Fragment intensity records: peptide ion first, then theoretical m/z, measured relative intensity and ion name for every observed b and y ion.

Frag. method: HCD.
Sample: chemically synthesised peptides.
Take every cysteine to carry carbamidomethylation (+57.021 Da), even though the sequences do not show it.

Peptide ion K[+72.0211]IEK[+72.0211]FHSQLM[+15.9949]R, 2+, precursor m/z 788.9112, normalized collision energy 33
175.119	100	y1
314.207	54	b2
443.250	49	b3
563.297	11	y4
567.790	14	y8++
643.366	29	b4
650.329	45	y5
688.853	10	y10++
787.388	60	y6
927.493	19	b6
934.456	65	y7
1134.572	21	y8
1263.615	40	y9

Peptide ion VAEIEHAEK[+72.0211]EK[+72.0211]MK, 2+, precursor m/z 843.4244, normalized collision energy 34
147.113	37	y1
171.113	63	b2
278.153	37	y2
300.155	100	b3
413.239	12	b4
478.269	41	y3
542.282	11	b5
572.787	45	y8++
604.793	4	b10++
607.312	19	y4
637.308	7	y9++
679.341	25	b6
693.850	12	y10++
750.378	23	b7
758.372	27	y11++
793.890	26	y12++
807.428	29	y5
879.421	18	b8
936.471	36	y6
1007.508	69	y7
1079.537	19	b9
1144.567	75	y8
1208.579	34	b10
1273.609	36	y9
1386.693	17	y10
1408.695	14	b11
1515.736	7	y11

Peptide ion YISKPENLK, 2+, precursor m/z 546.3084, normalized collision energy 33
147.113	11	y1
260.197	3	y2
277.155	17	b2
364.187	4	b3
364.719	4	y6++
374.240	9	y3
408.235	10	y7++
464.777	10	y8++
503.282	3	y4
600.335	91	y5
718.377	1	b6
728.430	11	y6
815.462	100	y7
832.420	5	b7
928.546	7	y8
945.504	2	b8

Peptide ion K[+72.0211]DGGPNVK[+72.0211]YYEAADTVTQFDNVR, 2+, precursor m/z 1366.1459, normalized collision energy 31
175.119	39	y1
274.187	4	y2
373.172	6	b3
388.230	33	y3
430.193	23	b4
503.257	33	y4
527.246	4	b5
641.289	30	b6
650.326	48	y5
698.325	4	b11++
740.357	100	b7
778.384	27	y6
877.399	3	b15++
879.432	83	y7
940.473	56	b8
978.500	26	y8
1079.548	81	y9
1103.027	17	y18++
1103.537	10	b9
1194.575	79	y10
1265.612	33	y11
1266.600	46	b10
1336.649	56	y12
1465.692	32	y13
1466.680	28	b12
1628.755	71	y14
1791.818	34	y15
1991.935	56	y16